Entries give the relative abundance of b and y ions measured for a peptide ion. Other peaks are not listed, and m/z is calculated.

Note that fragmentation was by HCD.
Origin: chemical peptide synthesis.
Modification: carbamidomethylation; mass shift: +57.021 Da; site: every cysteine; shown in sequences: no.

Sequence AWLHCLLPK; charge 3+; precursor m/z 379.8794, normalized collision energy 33
244.166=100 y2,
384.215=43 y6²⁺,
147.113=24 y1,
630.364=23 y5,
767.423=14 y6,
496.263=12 b8²⁺,
258.124=11 b2,
357.250=9 y3,
440.757=9 y7²⁺,
470.334=3 y4,
880.507=3 y7,
668.297=2 b5,
781.381=2 b6,
533.797=1 y8²⁺,
508.267=1 b4

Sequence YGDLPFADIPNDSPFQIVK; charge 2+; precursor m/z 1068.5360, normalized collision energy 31
1144.600=100 y10,
336.119=56 b3,
1687.869=27 y15,
844.438=23 y15²⁺,
818.477=15 y7,
1443.748=12 y13,
1257.684=11 y11,
1372.711=9 y12,
731.445=9 y6,
449.203=6 b4,
879.388=5 b8,
147.113=4 y1,
992.472=4 b9,
1590.816=3 y14,
246.181=3 y2,
900.980=3 y16²⁺,
359.265=2 y3,
933.504=2 y8

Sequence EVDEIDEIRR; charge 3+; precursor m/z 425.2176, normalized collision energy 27
523.267=100 y8²⁺,
401.233=36 y6²⁺,
465.754=28 y7²⁺,
344.690=17 y5²⁺,
287.177=13 y4²⁺,
572.801=4 y9²⁺,
175.119=4 y1,
222.656=4 y3²⁺,
229.118=2 b2,
688.374=1 y5,
444.304=1 y3,
473.188=1 b4,
344.145=1 b3,
166.114=1 y2²⁺,
331.220=1 y2

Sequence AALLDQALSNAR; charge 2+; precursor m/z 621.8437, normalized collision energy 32
874.438=100 y8,
256.166=60 b3,
987.522=44 y9,
759.411=43 y7,
631.352=42 y6,
560.315=35 y5,
447.231=32 y4,
143.081=10 b2,
360.199=7 y3,
1100.606=6 y10,
369.250=5 b4,
175.119=5 y1,
246.156=4 y2,
683.372=3 b7,
484.277=3 b5,
612.335=2 b6,
550.807=2 y10²⁺,
380.209=1 y7²⁺,
494.265=1 y9²⁺,
437.723=1 y8²⁺,
1171.643=1 y11,
1068.568=1 b11

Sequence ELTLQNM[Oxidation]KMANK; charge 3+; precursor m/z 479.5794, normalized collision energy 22
597.802=100 y10²⁺,
490.736=67 y8²⁺,
547.278=53 y9²⁺,
426.707=14 y7²⁺,
654.344=12 y11²⁺,
147.113=10 y1,
457.266=7 b4,
243.134=6 b2,
369.685=3 y6²⁺

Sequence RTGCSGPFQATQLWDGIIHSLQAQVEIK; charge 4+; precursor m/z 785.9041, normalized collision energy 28
868.970=100 y15²⁺,
619.262=85 b6,
925.512=63 y16²⁺,
531.743=48 b10²⁺,
863.383=40 b8,
718.417=35 y13²⁺,
1040.065=34 y18²⁺,
991.441=32 b9,
496.224=31 b9²⁺,
775.930=31 y14²⁺,
358.661=28 b7²⁺,
1062.479=28 b10,
989.541=26 y17²⁺,
260.197=26 y2,
1015.578=26 y9,
582.267=25 b11²⁺,
1152.637=24 y10,
576.822=23 y10²⁺,
702.838=23 b13²⁺,
147.113=22 y1,
432.195=20 b8²⁺,
1075.584=17 y19²⁺,
562.240=16 b5,
646.296=15 b12²⁺,
860.459=13 y23³⁺,
1265.721=12 y11,
475.208=11 b4,
815.462=11 y7,
488.308=11 y4,
1063.516=11 b19²⁺,
687.404=10 y6,
633.364=10 y11²⁺,
1163.573=10 b21²⁺,
1139.613=9 y20²⁺,
389.239=9 y3,
1291.585=8 b12,
616.366=7 y5,
842.417=6 b23³⁺,
841.452=6 y22³⁺,
310.134=5 b6²⁺

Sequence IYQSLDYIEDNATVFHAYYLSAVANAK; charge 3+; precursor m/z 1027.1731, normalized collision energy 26
1238.095=100 y22²⁺,
1042.508=76 y19²⁺,
1099.050=73 y20²⁺,
1338.153=70 y24²⁺,
1180.582=47 y21²⁺,
1294.637=42 y23²⁺,
277.155=30 b2,
1339.145=25 b23²⁺,
405.213=22 b3,
977.987=22 y18²⁺,
403.230=16 y4,
920.473=15 y17²⁺,
1307.674=15 y12,
1454.743=15 y13,
492.245=13 b4,
1402.182=13 y25²⁺,
863.452=11 y16²⁺,
883.420=11 b7,
720.356=11 b6,
1170.615=10 y11,
660.367=9 y7,
605.329=9 b5,
827.933=6 y15²⁺,
654.341=4 y12²⁺,
996.504=4 b8,
773.452=4 y8,
936.515=4 y9,
332.193=4 y3,
1654.859=4 y15,
218.150=4 y2,
727.875=4 y13²⁺,
147.113=3 y1,
573.336=3 y6,
777.409=3 y14²⁺

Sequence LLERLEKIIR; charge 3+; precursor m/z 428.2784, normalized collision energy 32
585.372=100 y9²⁺,
528.830=65 y8²⁺,
464.309=10 y7²⁺,
175.119=8 y1,
401.287=7 y3,
288.203=4 y2,
771.509=3 y6,
882.541=3 b7,
227.175=2 b2,
658.425=2 y5,
754.446=2 b6,
512.319=2 b4,
995.625=1 b8,
498.316=1 b8²⁺,
441.774=1 b7²⁺,
265.195=1 y4²⁺,
625.403=1 b5,
201.147=1 y3²⁺,
386.258=1 y6²⁺,
554.858=1 b9²⁺

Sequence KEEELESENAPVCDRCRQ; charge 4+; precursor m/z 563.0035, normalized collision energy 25
545.748=100 y8²⁺,
638.288=60 y10²⁺,
581.266=24 y9²⁺,
746.325=23 y12²⁺,
629.314=17 b5,
758.357=15 b6,
364.168=14 y8³⁺,
580.259=12 b10²⁺,
516.230=10 b4,
702.809=10 y11²⁺,
147.076=7 y1,
544.741=5 b9²⁺,
845.389=5 b7,
974.431=5 b8,
315.161=5 b5²⁺,
497.221=4 y7²⁺,
379.682=4 b6²⁺,
497.886=3 y12³⁺,
387.847=3 y9³⁺,
1088.474=2 b9,
487.719=2 b8²⁺,
423.198=2 b7²⁺,
447.687=2 y6²⁺,
810.846=2 y13²⁺,
387.187=2 b3,
425.861=1 y10³⁺,
1159.511=1 b10,
310.158=1 y4²⁺,
468.875=1 y11³⁺,
258.145=1 b2,
578.595=1 y14³⁺,
463.208=1 y3,
619.309=1 y4,
540.900=1 y13³⁺,
258.619=1 b4²⁺,
1090.488=1 y8,
367.672=1 y5²⁺

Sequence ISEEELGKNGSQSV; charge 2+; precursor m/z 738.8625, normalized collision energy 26
776.390=100 y8,
889.474=49 y9,
588.251=44 b5,
205.118=34 y2,
1018.516=28 y10,
701.335=20 b6,
201.123=20 b2,
459.209=19 b4,
1147.559=18 y11,
719.368=16 y7,
680.323=15 b13²⁺,
1272.607=12 b12,
1144.548=12 b11,
758.357=12 b7,
1000.495=11 b9,
1363.634=11 y13,
636.807=10 b12²⁺,
1276.602=10 y12,
333.177=9 y3,
591.273=9 y6,
330.166=7 b3,
886.452=6 b8,
1057.516=6 b10,
118.086=5 y1,
682.320=5 y13²⁺,
638.804=4 y12²⁺,
572.778=4 b11²⁺,
477.230=3 y5,
420.209=3 y4,
529.262=1 b10²⁺,
445.241=1 y9²⁺

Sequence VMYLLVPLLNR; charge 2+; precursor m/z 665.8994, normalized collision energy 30
612.383=100 y5,
824.535=59 y7,
711.451=56 y6,
1100.683=30 y9,
394.180=29 b3,
231.116=28 b2,
937.619=26 y8,
507.264=14 b4,
620.348=10 b5,
175.119=3 y1,
289.162=2 y2,
719.416=2 b6,
402.246=2 y3,
306.695=1 y5²⁺,
515.330=1 y4

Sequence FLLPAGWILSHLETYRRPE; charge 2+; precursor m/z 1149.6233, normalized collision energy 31
963.005=100 y16²⁺,
261.160=63 b2,
1027.570=44 b17²⁺,
1019.547=34 y17²⁺,
821.426=33 y6,
245.113=23 y2,
401.214=17 y3,
1076.089=16 y18²⁺,
1076.097=16 b18²⁺,
1477.820=13 b13,
757.410=13 y12²⁺,
878.960=11 y14²⁺,
1400.728=10 y11,
720.379=10 y5,
1063.553=10 y8